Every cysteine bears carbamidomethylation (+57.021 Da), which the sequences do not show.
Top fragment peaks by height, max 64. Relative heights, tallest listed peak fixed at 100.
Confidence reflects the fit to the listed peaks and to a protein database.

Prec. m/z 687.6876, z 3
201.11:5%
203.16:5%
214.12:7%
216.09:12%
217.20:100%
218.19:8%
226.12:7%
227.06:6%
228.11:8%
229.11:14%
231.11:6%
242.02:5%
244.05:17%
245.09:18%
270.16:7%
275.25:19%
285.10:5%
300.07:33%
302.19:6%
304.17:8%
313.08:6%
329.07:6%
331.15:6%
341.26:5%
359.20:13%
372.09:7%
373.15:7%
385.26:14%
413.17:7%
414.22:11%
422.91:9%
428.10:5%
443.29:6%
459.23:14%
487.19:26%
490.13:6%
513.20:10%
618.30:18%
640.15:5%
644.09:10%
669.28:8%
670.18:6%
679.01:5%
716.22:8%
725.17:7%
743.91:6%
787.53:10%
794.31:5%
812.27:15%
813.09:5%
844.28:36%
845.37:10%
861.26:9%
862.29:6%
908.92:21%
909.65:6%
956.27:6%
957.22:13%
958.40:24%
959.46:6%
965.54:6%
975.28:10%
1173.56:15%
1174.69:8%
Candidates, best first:
#1 MINESTVLSKNPEMPSRK (prob. 0.99)
Modified residues: none | Elemental formula: C86H149N25O29S2 | Explained intensity: 52% | Cleavages seen: 11 of 17 | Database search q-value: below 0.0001 | Neutral mass: 2060.041 Da
Fragment matches: a2 (217.20); y4²⁺ (244.05); b2 (245.09); y2-H2O (285.10); a3 (331.15); b3 (359.20); y3-H2O (372.09); y7²⁺ (422.91); y4 (487.19); y5 (618.30); y11²⁺ or y17³⁺ (644.09); y13²⁺ (743.91); y14²⁺ (787.53); y7 (844.28); y7+i (845.37); y16²⁺ (908.92); y8 (958.40); y8+i (959.46); y17²⁺ (965.54); b9 (975.28); y10 (1173.56); y10+i (1174.69)

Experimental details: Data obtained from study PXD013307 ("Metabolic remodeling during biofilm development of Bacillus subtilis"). The sample was taken from Bacillus subtilis subsp. subtilis NCIB 3610 = ATCC 6051 = DSM 10. The digesting enzyme was trypsin. The fragments were produced by HCD. Low-resolution MS/MS; allow 0.5 m/z on fragment masses.